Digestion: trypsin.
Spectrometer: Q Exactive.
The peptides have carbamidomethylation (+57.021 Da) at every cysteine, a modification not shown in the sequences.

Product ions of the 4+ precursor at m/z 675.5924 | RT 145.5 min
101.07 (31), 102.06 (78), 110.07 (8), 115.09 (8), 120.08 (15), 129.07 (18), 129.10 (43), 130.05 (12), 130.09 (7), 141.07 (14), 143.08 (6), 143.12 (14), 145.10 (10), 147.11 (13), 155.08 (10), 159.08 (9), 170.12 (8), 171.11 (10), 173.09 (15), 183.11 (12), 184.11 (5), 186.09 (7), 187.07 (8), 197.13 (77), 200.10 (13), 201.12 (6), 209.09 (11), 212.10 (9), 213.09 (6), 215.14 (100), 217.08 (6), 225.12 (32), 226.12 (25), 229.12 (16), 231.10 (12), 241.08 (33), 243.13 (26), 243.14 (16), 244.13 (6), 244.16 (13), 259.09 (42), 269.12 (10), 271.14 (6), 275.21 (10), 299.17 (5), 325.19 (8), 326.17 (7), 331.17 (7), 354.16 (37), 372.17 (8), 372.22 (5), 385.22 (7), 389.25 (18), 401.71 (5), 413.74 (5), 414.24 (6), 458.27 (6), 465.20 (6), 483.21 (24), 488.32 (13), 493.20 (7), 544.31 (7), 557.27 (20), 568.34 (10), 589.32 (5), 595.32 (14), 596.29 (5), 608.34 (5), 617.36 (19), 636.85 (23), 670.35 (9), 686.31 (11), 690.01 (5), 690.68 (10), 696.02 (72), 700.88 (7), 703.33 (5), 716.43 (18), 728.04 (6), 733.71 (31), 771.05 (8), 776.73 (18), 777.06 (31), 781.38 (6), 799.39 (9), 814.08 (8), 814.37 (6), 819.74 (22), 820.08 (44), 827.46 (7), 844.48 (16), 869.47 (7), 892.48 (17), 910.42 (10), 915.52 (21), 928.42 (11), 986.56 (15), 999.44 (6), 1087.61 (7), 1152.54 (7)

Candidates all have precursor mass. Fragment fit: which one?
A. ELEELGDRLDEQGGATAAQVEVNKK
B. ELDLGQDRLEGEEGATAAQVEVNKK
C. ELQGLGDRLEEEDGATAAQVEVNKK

The answer is ELEELGDRLDEQGGATAAQVEVNKK, option A.

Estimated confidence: near certain
Fragment matches:
| m/z | ion |
|---|---|
| 101.07 | imm. Q |
| 102.06 | a1 |
| 115.09 | internal AA-CO |
| 129.07 | internal GA |
| 129.10 | y1-H2O |
| 130.09 | y1-NH3 |
| 143.08 | internal AA |
| 143.12 | internal LG-CO |
| 145.10 | internal AT-CO |
| 147.11 | y1 |
| 155.08 | internal AT-H2O |
| 171.11 | internal LG |
| 173.09 | internal AT |
| 186.09 | internal QG |
| 200.10 | internal AQ |
| 201.12 | internal LD-CO |
| 215.14 | a2 |
| 225.12 | b2-H2O |
| 226.12 | internal ATA-H2O |
| 229.12 | internal LD |
| 231.10 | internal EE-CO |
| 241.08 | internal EE-H2O |
| 243.13 | b2 |
| 243.14 | internal NK |
| 244.13 | internal ATA |
| 259.09 | internal EE |
| 271.14 | internal AAQ |
| 275.21 | y2 |
| 299.17 | internal AQV |
| 354.16 | b3-H2O |
| 372.17 | b3 |
| 372.22 | y3-NH3 |
| 385.22 | internal DRL |
| 389.25 | y3 |
| 413.74 | y7-H2O++ |
| 414.24 | y7-NH3++ |
| 458.27 | y8++ |
| 483.21 | b4-H2O |
| 488.32 | y4 |
| 544.31 | y10++ |
| 596.29 | b5-H2O |
| 608.34 | y12++ |
| 617.36 | y5 |
| 636.85 | y13++ |
| 696.02 | y20+++ |
| 700.88 | y14++ |
| 716.43 | y6 |
| 733.71 | y21+++ |
| 776.73 | y22+++ |
| 777.06 | y22+++ iso1 |
| 819.74 | y23+++ |
| 820.08 | y23+++ iso1 |
| 827.46 | y7-NH3 |
| 844.48 | y7 |
| 915.52 | y8 |
| 986.56 | y9 |
| 1087.61 | y10 |
| 1152.54 | b10-H2O |